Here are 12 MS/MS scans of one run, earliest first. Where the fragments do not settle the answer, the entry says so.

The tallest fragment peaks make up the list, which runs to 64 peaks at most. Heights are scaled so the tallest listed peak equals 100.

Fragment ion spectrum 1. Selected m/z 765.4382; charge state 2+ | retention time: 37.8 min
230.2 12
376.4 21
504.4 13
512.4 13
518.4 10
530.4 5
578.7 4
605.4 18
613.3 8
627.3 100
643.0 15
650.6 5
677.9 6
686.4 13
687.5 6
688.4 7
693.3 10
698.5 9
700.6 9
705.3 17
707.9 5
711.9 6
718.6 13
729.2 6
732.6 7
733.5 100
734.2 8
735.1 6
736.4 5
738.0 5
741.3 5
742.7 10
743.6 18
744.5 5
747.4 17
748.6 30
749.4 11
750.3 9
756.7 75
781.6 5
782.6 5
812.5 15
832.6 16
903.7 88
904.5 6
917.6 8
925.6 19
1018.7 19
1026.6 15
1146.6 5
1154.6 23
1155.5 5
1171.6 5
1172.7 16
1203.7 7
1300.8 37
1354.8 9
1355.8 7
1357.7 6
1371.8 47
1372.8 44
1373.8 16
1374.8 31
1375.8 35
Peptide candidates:
1. (tmt)-PGQDANLTQK(tmt) [99%]
Formula: C60[13C]8H114N16[15N]2O21
Calculated monoisotopic mass: 1528.8615 Da
Precursor error: +0.2 ppm
Labelled peaks:
| m/z | ion |
|---|---|
| 627.3 | b4 |
| 903.7 | y6 |
| 756.7 | parent-H2O(2+) |
| 1154.6 | b9 |
| 376.4 | y1 |
| 1018.7 | y7 |
| 925.6 | b7 |
| 605.4 | y3 |
| 832.6 | y5 |
| 1026.6 | b8 |
| 812.5 | b6 |
| 504.4 | y2 |
| 718.6 | y4 |
| 512.4 | b3 |
| 700.6 | y4-H2O |
| 698.5 | b5 |
| 1203.7 | y9 |
| 904.5 | y6 M+1 |
| 1155.5 | b9 M+1 |
| 1146.6 | y8 |

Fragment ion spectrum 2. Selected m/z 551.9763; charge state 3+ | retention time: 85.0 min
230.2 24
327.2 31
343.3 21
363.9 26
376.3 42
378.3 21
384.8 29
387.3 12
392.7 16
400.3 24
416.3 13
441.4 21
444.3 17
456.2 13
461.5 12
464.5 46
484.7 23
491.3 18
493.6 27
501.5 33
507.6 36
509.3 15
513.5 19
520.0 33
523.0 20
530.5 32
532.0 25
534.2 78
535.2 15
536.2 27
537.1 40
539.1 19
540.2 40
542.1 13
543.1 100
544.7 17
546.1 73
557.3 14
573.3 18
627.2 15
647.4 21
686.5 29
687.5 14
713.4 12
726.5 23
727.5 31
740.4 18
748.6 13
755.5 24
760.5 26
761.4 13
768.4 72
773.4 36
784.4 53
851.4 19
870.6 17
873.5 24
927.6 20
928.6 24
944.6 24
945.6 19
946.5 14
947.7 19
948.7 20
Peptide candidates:
1. (tmt)-LETLSLNNN(deam)HLR [40%]
2. (tmt)-LETLSLN(deam)NNHLR [35%]
3. (tmt)-LETLSLNN(deam)NHLR [20%]
These differ only in where the modification sits.
Labelled peaks for the first candidate:
| m/z | ion |
|---|---|
| 546.1 | parent-H2O(3+) |
| 768.4 | y6 |
| 540.2 | y4 |
| 773.4 | b5 |
| 384.8 | y6(2+) |
| 686.5 | b4 |
| 755.5 | b5-H2O |
| 484.7 | y8(2+) |
| 343.3 | b1 |
| 441.4 | y7(2+) |
| 573.3 | b3 |
| 740.4 | b11(2+) |
| 687.5 | b4 M+1 |

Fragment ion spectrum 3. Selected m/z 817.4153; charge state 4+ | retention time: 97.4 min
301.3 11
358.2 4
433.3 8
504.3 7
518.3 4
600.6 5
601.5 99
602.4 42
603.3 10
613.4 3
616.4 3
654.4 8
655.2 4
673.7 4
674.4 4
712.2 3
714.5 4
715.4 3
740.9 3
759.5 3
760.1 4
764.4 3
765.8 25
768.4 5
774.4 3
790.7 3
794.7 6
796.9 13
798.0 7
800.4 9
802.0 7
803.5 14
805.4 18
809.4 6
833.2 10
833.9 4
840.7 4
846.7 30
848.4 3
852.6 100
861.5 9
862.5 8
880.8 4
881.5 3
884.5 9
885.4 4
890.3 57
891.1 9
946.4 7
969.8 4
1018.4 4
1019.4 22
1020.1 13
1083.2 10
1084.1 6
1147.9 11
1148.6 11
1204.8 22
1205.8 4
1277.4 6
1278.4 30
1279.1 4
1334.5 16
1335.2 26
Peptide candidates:
1. (tmt)-GGPPGQFHDNAN(deam)GGQNGTVQEIM(ox)IPAGK(tmt) [50%]
2. (tmt)-GGPPGQFHDNANGGQN(deam)GTVQEIM(ox)IPAGK(tmt) [20%]
3. (tmt)-GGPPGQFHDNANGGQNGTVQEIM(ox)IPAGK(tmt) isolated at M+1 [5%]
4. (tmt)-GGPPGQFHDNANGGQ(deam)NGTVQEIM(ox)IPAGK(tmt) [5%]
Labelled peaks for the first candidate:
| m/z | ion |
|---|---|
| 601.5 | y4 |
| 890.3 | b16(2+) |
| 602.4 | y4 M+1 |
| 301.3 | y4(2+) |
| 833.2 | b15(2+) |
| 861.5 | y6 |
| 654.4 | b11(2+) |
| 433.3 | y2 |
| 802.0 | y13(2+) |
| 714.5 | y5 |
| 1018.4 | b19(2+) |
| 616.4 | y9(2+) |

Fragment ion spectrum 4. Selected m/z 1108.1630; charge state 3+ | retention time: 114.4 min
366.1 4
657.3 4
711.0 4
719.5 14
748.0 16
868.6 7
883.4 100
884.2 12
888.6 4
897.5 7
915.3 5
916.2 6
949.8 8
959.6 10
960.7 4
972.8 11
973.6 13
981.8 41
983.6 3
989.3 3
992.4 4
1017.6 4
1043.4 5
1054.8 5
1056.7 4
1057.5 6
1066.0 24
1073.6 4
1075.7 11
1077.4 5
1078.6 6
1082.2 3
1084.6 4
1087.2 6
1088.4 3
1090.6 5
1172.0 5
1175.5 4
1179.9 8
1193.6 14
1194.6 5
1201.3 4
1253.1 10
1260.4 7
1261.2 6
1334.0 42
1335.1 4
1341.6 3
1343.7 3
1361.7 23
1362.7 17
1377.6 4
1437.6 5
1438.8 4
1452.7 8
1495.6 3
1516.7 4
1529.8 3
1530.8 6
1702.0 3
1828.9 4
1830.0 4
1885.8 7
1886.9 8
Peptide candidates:
1. (tmt)-GAINMGDAFSPAPAGNQGPPPMMGM(diox)NM(ox)NNR [15%]
2. (tmt)-GAINMGDAFSPAPAGNQGPPPM(ox)MGM(diox)NMNNR [10%]
3. (tmt)-GAINMGDAFSPAPAGNQGPPPMM(ox)GM(diox)NMNNR [5%]
4. (tmt)-GAINMGDAFSPAPAGNQGPPPM(diox)MGMNM(ox)NNR [5%]
These differ only in where the modification sits.
Labelled peaks for the first candidate:
| m/z | ion |
|---|---|
| 981.8 | y18(2+) |
| 1361.7 | b12 |
| 1362.7 | b12 M+1 |
| 748.0 | y13(2+) |
| 1193.6 | b10 |
| 719.5 | y12(2+) |
| 972.8 | y18-NH3(2+) or y18-H2O(2+) |
| 959.6 | b8 |
| 1886.9 | b18 M+1 |
| 897.5 | y16(2+) |
| 1885.8 | b18 |
| 1194.6 | b10 M+1 |
| 1437.6 | y12 |
| 1438.8 | y12 M+1 |
| 1830.0 | b17 M+1 |
| 1828.9 | b17 |
| 960.7 | b8 M+1 |
| 1175.5 | b10-H2O |
| 1343.7 | b12-H2O |
| 1529.8 | b14 |

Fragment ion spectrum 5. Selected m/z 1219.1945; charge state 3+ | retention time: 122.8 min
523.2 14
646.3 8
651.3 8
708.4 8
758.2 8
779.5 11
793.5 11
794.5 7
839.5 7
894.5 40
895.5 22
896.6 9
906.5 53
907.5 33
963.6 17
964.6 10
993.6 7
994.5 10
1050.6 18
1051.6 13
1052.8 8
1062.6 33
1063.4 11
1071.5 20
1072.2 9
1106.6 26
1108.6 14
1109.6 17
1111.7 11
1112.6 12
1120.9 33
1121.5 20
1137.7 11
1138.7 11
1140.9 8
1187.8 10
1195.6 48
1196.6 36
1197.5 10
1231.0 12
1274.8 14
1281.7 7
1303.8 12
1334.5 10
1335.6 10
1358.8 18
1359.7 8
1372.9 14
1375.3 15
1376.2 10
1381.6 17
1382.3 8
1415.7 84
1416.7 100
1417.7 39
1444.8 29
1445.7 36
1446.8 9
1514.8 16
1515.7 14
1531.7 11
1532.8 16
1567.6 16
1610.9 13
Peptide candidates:
1. (tmt)-ATEDFLGSSSGYSSEDDYVGYSDVDQQSSSSR isolated at M+1 [30%]
Labelled peaks:
| m/z | ion |
|---|---|
| 1415.7 | y13 |
| 906.5 | b6 |
| 1195.6 | y11 |
| 894.5 | y8 |
| 1196.6 | y11 M+1 |
| 1062.6 | y19(2+) |
| 1120.9 | b19(2+) |
| 907.5 | b6 M+1 |
| 1444.8 | b12 |
| 895.5 | y8 M+1 |
| 1358.8 | y12 |
| 1050.6 | b8 |
| 963.6 | b7 |
| 1514.8 | y14 |
| 1375.3 | y26(2+) |
| 1108.6 | y10 |
| 523.2 | y5 |
| 1515.7 | y14 M+1 |
| 1051.6 | b8 M+1 |
| 1531.7 | b13 |
| 779.5 | y7 |
| 793.5 | b5 |
| 1111.7 | b19-H2O(2+) |
| 1137.7 | b9 |
| 964.6 | b7 M+1 |
| 1187.8 | y21(2+) |
| 708.4 | y13(2+) |
| 651.3 | y6 |
| 1359.7 | y12 M+1 |
| 646.3 | b4 |
| 839.5 | y15(2+) |
| 1281.7 | b11 |
| 794.5 | b5 M+1 |
| 993.6 | y9 |

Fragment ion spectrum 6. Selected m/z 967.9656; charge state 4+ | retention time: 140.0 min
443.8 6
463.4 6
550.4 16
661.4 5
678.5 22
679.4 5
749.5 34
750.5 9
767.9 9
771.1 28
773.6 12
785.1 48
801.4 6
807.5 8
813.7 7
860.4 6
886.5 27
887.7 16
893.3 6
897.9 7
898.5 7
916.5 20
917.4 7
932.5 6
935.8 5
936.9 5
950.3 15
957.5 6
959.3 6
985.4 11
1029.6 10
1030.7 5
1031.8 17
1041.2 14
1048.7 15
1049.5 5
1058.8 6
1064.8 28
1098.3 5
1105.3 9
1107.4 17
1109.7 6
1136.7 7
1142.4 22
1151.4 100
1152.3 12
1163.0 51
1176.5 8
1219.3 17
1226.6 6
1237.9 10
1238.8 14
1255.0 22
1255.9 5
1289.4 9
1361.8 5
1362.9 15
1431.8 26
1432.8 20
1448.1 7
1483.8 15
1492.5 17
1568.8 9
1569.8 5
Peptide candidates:
1. (tmt)-LAEEEDLFDS(-h2o)AHPEEGDLDLASESTAHAQSSK(tmt) [45%]
2. (tmt)-LAEEEDLFD(-h2o)SAHPEEGDLDLASESTAHAQSSK(tmt) [35%]
These differ only in where the modification sits.
Labelled peaks for the first candidate:
| m/z | ion |
|---|---|
| 1151.4 | y20(2+) |
| 1163.0 | b19(2+) |
| 785.1 | b12(2+) |
| 749.5 | y5 |
| 1064.8 | b28(3+) |
| 886.5 | y6 |
| 1431.8 | b11 |
| 678.5 | y4 |
| 1255.0 | b21(2+) or y22(2+) |
| 1142.4 | y20-H2O(2+) |
| 916.5 | b6 |
| 1492.5 | b26(2+) |
| 1219.3 | b20(2+) |
| 1107.4 | b29(3+) |
| 550.4 | y3 |
| 887.7 | y6 M+1 |
| 1048.7 | b17(2+) |
| 1362.9 | b23(2+) |
| 1041.2 | b27(3+) |
| 773.6 | y13(2+) or a5 |
| 985.4 | y26(3+) |
| 1029.6 | b7 |
| 1568.8 | b12 |
| 1105.3 | b18(2+) |
| 767.9 | y20(3+) |
| 1289.4 | b22-H2O(2+) or y23(2+) |
| 750.5 | y5 M+1 |
| 1176.5 | y31(3+) or b8 |
| 897.9 | b14(2+) |
| 917.4 | b6 M+1 |
| 1058.8 | y8 |
| 957.5 | y7 |
| 801.4 | b5 |
| 443.8 | y6(2+) |
| 463.4 | y2 |
| 1030.7 | b7 M+1 |
| 679.4 | y4 M+1 |
| 661.4 | y4-NH3 |
| 1361.8 | y11 |
| 1569.8 | b12 M+1 |

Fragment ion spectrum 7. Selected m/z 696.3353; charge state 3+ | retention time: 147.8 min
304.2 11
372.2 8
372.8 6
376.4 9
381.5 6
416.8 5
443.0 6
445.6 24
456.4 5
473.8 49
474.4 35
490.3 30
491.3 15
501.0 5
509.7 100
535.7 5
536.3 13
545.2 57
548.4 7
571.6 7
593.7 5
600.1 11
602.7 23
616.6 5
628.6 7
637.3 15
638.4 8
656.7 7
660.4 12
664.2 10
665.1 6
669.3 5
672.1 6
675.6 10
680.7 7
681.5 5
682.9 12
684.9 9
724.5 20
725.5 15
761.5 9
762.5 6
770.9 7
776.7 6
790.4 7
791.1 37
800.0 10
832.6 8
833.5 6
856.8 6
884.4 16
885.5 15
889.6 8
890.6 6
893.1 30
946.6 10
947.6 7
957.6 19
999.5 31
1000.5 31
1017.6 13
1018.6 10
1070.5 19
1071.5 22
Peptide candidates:
1. (tmt)-LLGTM(ox)AGGAADC(cam)SFWER [99%]
Formula: C87[13C]4H140N23[15N]O28S2
Calculated monoisotopic mass: 2085.9815 Da
Precursor error: +1.2 ppm
Labelled peaks:
| m/z | ion |
|---|---|
| 509.7 | b9(2+) |
| 545.2 | b10(2+) |
| 473.8 | b8(2+) |
| 999.5 | y7 |
| 490.3 | y3 |
| 602.7 | b11(2+) |
| 724.5 | y5 |
| 1070.5 | y8 |
| 884.4 | y6 |
| 637.3 | y4 |
| 1017.6 | b9 |
| 600.1 | y10(2+) |
| 304.2 | y2 |
| 664.2 | y12(2+) |
| 1018.6 | b9 M+1 |
| 946.6 | b8 |
| 761.5 | b5 |
| 889.6 | b7 |
| 638.4 | y4 M+1 |
| 832.6 | b6 |
| 790.4 | b14-H2O(2+) |
| 947.6 | b8 M+1 |
| 456.4 | b2 |

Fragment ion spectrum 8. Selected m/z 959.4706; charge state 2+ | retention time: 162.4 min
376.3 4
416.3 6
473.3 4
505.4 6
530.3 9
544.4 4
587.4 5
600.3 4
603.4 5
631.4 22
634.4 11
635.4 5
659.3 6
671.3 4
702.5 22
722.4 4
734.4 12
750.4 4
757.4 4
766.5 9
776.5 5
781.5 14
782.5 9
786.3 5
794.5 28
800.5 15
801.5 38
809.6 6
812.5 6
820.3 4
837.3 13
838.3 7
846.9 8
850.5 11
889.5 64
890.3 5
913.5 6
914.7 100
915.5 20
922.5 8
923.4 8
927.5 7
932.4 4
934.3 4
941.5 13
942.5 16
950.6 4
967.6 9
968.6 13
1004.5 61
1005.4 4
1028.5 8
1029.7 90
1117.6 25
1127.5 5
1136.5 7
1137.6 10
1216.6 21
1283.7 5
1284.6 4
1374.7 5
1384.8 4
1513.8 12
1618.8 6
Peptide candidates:
1. (tmt)-TAAASAVLDPEEEWEA [99%]
Formula: C81[13C]4H129N18[15N]O31
Calculated monoisotopic mass: 1916.9206 Da
Precursor error: +3.1 ppm
Labelled peaks:
| m/z | ion |
|---|---|
| 914.7 | b8 |
| 1029.7 | b9 |
| 889.5 | y7 |
| 1004.5 | y8 |
| 801.5 | b7 |
| 1117.6 | y9 |
| 631.4 | b5 |
| 702.5 | b6 |
| 1216.6 | y10 |
| 1513.8 | b13 |
| 890.3 | y7 M+1 |
| 603.4 | a5 |
| 1374.7 | y12 |
| 1005.4 | y8 M+1 |
| 1384.8 | b12 |
| 473.3 | b3 |
| 544.4 | b4 |
| 950.6 | parent-H2O(2+) |

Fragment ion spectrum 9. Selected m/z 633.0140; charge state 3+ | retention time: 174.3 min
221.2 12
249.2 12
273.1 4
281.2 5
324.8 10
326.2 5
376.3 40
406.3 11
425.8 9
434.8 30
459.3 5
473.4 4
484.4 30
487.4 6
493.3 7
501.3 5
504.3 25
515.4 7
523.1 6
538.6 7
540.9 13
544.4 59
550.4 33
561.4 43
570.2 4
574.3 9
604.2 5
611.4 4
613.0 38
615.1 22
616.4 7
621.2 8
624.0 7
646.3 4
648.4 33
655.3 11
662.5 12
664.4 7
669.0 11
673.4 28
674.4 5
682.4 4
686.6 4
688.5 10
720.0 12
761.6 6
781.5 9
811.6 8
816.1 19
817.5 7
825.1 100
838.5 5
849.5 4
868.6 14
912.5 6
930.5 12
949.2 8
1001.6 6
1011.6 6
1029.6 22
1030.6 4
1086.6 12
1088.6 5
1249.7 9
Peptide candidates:
1. TFPLDVGSIVGYSGQK(tmt) [99%]
Formula: C84[13C]4H138N19[15N]O26
Calculated monoisotopic mass: 1896.0196 Da
Precursor error: +0.3 ppm
Labelled peaks:
| m/z | ion |
|---|---|
| 825.1 | y14(2+) |
| 561.4 | y3 |
| 376.3 | y1 |
| 613.0 | y10(2+) |
| 648.4 | y4 |
| 484.4 | y7(2+) |
| 434.8 | y6(2+) |
| 673.4 | b6 |
| 504.3 | y2 |
| 1029.6 | b10 |
| 816.1 | y14-H2O(2+) |
| 868.6 | y6 |
| 540.9 | y8(2+) |
| 1086.6 | b11 |
| 930.5 | b9 |
| 662.5 | y11(2+) |
| 221.2 | a2 |
| 720.0 | y12(2+) |
| 249.2 | b2 |
| 669.0 | b13(2+) |
| 406.3 | y5(2+) |
| 688.5 | b14-H2O(2+) |
| 324.8 | y4(2+) |
| 1249.7 | b12 |
| 574.3 | b5 |
| 811.6 | y5 |
| 817.5 | b8 |
| 515.4 | b10(2+) |
| 616.4 | b12-H2O(2+) |
| 912.5 | b9-H2O |
| 487.4 | y2-NH3 |
| 1011.6 | b10-H2O |
| 761.6 | b15(2+) |
| 459.3 | b4 |
| 674.4 | b6 M+1 |
| 281.2 | y3(2+) |
| 1030.6 | b10 M+1 |

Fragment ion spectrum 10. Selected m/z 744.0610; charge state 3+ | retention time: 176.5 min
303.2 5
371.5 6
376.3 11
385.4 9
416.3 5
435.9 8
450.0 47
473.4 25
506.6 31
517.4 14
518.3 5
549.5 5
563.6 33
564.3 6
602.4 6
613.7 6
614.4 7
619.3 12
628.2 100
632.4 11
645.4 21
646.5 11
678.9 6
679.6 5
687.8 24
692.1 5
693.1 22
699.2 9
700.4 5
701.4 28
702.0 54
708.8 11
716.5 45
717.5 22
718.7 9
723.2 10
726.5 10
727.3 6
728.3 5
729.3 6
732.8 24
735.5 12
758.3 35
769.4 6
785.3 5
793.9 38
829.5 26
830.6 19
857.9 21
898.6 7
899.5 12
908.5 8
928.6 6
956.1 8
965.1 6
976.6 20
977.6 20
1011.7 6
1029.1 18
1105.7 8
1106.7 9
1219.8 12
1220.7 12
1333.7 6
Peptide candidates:
1. (tmt)-DLSSHQ(deam)LNEFLAQTLQR [90%]
2. (tmt)-DLSSHQLN(deam)EFLAQTLQR [10%]
These differ only in where the modification sits.
Formula: C94[13C]4H157N26[15N]O32
Calculated monoisotopic mass: 2229.1593 Da
Precursor error: +0.9 ppm
Labelled peaks for the first candidate:
| m/z | ion |
|---|---|
| 628.2 | b9(2+) |
| 450.0 | b6(2+) |
| 716.5 | y6 |
| 793.9 | b12(2+) |
| 758.3 | b11(2+) |
| 563.6 | b8(2+) |
| 506.6 | b7(2+) |
| 701.4 | b10(2+) |
| 829.5 | y7 |
| 717.5 | y6 M+1 |
| 645.4 | y5 |
| 857.9 | b13(2+) |
| 976.6 | y8 |
| 517.4 | y4 |
| 1219.8 | y10 |
| 646.5 | y5 M+1 |
| 632.4 | b4 |
| 385.4 | b5(2+) |
| 1105.7 | y9 |
| 898.6 | b6 |
| 614.4 | b4-H2O |
| 1011.7 | b7 |
| 769.4 | b5 |
| 303.2 | y2 |
| 518.3 | y4 M+1 |
| 416.3 | y3 |

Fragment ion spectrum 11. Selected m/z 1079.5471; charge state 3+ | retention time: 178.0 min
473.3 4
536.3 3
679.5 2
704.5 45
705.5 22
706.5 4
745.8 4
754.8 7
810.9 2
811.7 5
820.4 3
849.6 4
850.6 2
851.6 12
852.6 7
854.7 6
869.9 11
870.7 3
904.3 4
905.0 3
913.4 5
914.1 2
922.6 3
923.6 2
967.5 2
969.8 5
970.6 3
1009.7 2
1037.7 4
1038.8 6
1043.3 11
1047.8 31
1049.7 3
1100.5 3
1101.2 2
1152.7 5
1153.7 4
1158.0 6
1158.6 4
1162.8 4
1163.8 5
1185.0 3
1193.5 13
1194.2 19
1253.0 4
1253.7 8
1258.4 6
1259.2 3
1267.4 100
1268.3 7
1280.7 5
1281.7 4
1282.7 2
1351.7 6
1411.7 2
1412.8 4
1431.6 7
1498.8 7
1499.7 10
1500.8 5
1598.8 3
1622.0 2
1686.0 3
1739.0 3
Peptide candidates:
1. (tmt)-HQALGITVLGSN(deam)SMVSMQDDAFPAC(cam)K(tmt) [85%]
Formula: C133[13C]8H228N34[15N]2O44S3
Calculated monoisotopic mass: 3235.6081 Da
Precursor error: +3.5 ppm
Labelled peaks:
| m/z | ion |
|---|---|
| 1267.4 | b22(2+) |
| 704.5 | y4 |
| 705.5 | y4 M+1 |
| 1193.5 | b21(2+) |
| 851.6 | y5 |
| 869.9 | b15(2+) |
| 1043.3 | b18(2+) |
| 1498.8 | y11 |
| 1431.6 | b25(2+) |
| 852.6 | y5 M+1 |
| 1152.7 | y8 |
| 1280.7 | y9 |
| 1162.8 | b9 |
| 1281.7 | y9 M+1 |
| 1037.7 | y7 |
| 1153.7 | y8 M+1 |
| 849.6 | b6 |
| 922.6 | y6 |
| 1049.7 | b8 |
| 536.3 | y2 |
| 1100.5 | b19(2+) |
| 1739.0 | b15 |
| 1009.7 | y16(2+) |
| 923.6 | y6 M+1 |
| 1622.0 | b14-H2O |
| 1411.7 | y10 |
| 679.5 | b4 |
| 850.6 | b6 M+1 |

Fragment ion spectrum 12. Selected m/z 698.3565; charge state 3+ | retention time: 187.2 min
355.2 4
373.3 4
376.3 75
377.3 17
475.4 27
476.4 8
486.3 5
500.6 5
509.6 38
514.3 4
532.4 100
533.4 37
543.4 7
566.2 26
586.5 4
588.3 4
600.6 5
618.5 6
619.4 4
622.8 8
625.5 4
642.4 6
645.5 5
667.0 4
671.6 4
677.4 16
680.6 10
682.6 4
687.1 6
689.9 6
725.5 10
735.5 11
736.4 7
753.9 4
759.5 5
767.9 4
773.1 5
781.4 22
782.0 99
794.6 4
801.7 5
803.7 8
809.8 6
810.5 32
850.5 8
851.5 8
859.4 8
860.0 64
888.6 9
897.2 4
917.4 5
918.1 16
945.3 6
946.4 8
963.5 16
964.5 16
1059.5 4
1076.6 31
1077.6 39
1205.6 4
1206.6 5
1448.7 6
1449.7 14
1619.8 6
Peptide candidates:
1. LEDDDFDLIEENLGVK(tmt) [99%]
Formula: C89[13C]4H146N19[15N]O34
Calculated monoisotopic mass: 2092.0415 Da
Precursor error: +3.0 ppm
Labelled peaks:
| m/z | ion |
|---|---|
| 532.4 | y3 |
| 376.3 | y1 |
| 509.6 | y7(2+) |
| 533.4 | y3 M+1 |
| 1076.6 | b9 |
| 475.4 | y2 |
| 566.2 | y8(2+) |
| 781.4 | b13(2+) |
| 377.3 | y1 M+1 |
| 963.5 | b8 |
| 735.5 | b6 |
| 888.6 | y6 |
| 859.4 | b15(2+) |
| 850.5 | b7 or b15-H2O(2+) |
| 622.8 | y9(2+) |
| 476.4 | y2 M+1 |
| 1448.7 | b12 |
| 645.5 | y4 |
| 759.5 | y5 |
| 588.3 | b5 |
| 1205.6 | b10 |

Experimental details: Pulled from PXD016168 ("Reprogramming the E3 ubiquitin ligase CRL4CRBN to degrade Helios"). The sample analysed here came from Homo sapiens. Sample details: run type: fraction series; strain: Jurkat; material: cells; health: T-cell acute lymphoblastic leukemia cell line; time: 4 hours; tmt channels: vehicle (DMSO) x3, ALV1 1 µM, ALV2 1 µM; fraction: 14. Enzymatic digestion was performed using trypsin. Fragmentation was carried out by CID, with Orbitrap Fusion Lumos as the instrument. Fragment masses are of low resolution, good to about 0.5 m/z.